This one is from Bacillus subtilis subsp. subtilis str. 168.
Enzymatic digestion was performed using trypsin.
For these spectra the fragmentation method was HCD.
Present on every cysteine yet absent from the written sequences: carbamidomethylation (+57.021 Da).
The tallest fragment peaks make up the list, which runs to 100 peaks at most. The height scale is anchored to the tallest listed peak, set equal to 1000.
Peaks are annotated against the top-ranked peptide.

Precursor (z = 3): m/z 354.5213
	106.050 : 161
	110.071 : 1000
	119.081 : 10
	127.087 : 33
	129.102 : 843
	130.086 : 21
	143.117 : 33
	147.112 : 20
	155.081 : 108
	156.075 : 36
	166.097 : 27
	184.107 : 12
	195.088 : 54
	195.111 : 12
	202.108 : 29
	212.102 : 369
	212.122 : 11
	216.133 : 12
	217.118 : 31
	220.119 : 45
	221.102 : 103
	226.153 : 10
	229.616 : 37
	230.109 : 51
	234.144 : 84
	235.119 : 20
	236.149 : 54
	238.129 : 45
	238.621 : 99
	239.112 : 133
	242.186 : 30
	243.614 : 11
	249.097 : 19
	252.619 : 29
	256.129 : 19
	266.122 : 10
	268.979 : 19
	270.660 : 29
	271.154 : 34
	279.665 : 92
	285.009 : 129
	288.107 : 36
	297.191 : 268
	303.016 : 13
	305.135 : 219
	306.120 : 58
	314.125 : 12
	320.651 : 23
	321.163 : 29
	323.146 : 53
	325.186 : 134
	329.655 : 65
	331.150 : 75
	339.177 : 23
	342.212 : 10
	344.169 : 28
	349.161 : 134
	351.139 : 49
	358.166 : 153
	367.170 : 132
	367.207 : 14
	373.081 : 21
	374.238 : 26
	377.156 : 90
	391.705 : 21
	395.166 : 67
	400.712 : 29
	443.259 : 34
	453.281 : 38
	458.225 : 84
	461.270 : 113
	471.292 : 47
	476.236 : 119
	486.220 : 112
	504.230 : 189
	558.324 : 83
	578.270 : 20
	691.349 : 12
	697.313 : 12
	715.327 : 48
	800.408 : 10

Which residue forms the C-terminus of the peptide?
Serine, symbol S.

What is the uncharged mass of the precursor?
It comes to 1060.542 Da, via (m/z − 1.00728) × 3.

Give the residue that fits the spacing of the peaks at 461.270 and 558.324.
Measured gap 97.054 versus residue mass 97.053: a match to proline (P).

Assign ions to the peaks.
y(1) 106.050, y(2) 234.144, y(5) 461.270, y(6) 558.324, y(6)++ 279.665, b(2) 239.112, b(3) 367.170, b(4) 504.230, b(4)++ 252.619, b(6)++ 329.655, b(7) 715.327, b(7)++ 358.166, y(2)-H2O 216.133, y(2)-NH3 217.118, y(5)-H2O 443.259, y(6)-H2O++ 270.660, y(6)-NH3++ 271.154, b(2)-H2O 221.102, b(3)-H2O 349.161, b(4)-H2O 486.220, b(4)-H2O++ 243.614, b(6)-H2O++ 320.651, b(7)-H2O 697.313, a(3) 339.177, a(4) 476.236, internal PG-CO 127.087, internal PG 155.081, internal PGG 212.102, internal HP 235.119, internal QH-CO 238.129, internal LK 242.186, internal QH 266.122, internal PGGL 325.186, internal PGGLK 453.281, imm(H) 110.071

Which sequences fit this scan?
HTQHPGGLKS - 0.99

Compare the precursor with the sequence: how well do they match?
The calculated m/z is 354.5211, so the error is +0.6 ppm.

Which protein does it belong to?
Large ribosomal subunit protein uL13 (rplM, P70974), residues 78 to 87.